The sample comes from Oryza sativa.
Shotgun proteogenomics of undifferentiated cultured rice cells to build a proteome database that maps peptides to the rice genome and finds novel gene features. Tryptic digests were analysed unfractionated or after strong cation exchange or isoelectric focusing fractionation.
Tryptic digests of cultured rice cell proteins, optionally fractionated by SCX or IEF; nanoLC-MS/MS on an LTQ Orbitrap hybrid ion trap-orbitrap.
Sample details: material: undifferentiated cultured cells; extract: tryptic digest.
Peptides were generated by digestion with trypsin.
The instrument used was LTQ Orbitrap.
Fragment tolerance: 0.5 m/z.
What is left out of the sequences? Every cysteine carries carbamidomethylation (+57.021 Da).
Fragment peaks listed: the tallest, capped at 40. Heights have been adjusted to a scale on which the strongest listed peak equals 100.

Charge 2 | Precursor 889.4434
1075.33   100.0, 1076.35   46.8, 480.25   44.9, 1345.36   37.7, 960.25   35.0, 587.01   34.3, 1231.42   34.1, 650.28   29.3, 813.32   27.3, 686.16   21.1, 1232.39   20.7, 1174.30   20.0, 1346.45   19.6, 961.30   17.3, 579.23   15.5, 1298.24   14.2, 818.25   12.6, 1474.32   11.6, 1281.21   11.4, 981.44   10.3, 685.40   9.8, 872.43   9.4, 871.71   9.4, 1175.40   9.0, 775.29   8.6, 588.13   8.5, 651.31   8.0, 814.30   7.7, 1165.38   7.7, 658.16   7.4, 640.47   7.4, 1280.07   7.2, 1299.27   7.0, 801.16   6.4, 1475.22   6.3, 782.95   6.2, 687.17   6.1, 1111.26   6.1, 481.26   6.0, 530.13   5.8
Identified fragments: 480.25 y4 | 579.23 y5 | 650.28 y6 | 813.32 y7 | 960.25 y8 | 1075.33 y9 | 1174.30 y10 | 1231.42 y11 | 1345.36 y12 | 1474.32 y13 | 818.25 b8 | 1298.24 b12 | 530.13 b5-17 | 587.01 b6-17 | 686.16 b7-17 | 801.16 b8-17 | 1111.26 b10-17 | 481.26 y4 iso1 | 588.13 b6-17 iso1 | 651.31 y6 iso1 | 687.17 b7-17 iso1 | 814.30 y7 iso1 | 961.30 y8 iso1 | 1076.35 y9 iso1 | 1175.40 y10 iso1 | 1232.39 y11 iso1 | 1299.27 b12 iso1 | 1346.45 y12 iso1 | 1475.22 y13 iso1
Peptide candidates:
  FGVENGVDFYAVSFVK: 99%
PTMs: none; Precursor error: -0.0 ppm; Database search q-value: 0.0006; Observed mass: 1776.872 Da